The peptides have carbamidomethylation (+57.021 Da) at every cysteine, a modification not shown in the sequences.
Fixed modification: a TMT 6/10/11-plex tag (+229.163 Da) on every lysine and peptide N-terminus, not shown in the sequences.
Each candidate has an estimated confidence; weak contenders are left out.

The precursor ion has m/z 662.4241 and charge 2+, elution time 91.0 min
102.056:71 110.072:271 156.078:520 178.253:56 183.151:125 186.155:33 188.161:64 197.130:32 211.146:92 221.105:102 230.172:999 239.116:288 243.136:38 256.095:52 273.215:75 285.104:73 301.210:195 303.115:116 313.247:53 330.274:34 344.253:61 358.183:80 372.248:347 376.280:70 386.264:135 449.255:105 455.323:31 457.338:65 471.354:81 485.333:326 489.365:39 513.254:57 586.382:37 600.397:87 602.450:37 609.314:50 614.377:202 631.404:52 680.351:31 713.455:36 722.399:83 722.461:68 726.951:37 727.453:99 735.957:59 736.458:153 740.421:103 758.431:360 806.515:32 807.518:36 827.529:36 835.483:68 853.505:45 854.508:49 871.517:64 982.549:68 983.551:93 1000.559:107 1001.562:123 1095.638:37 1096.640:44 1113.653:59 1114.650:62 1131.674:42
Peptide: ESYLIIK - 0.75; else YIESLLK - 0.15
Another sequence also explains some of the peaks.
Observed mass: 1322.834 Da
Assignments (first sequence):
102.056,immonium E
230.172,cleaved tag
376.280,y1
471.354,y2-H2O
489.365,y2
602.450,y3
609.314,b3
722.399,b4
835.483,b5

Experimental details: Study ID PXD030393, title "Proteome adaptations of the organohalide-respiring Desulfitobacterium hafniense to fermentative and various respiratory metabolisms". The sample was sourced from Desulfitobacterium hafniense DCB-2. The sample: strain: DCB-2; material: cells; extract: OFF-Gel peptide fraction; fraction: 06. The protein sample was treated with trypsin for digestion. The measurements used Orbitrap Fusion Lumos as the mass spectrometer and HCD for fragmentation.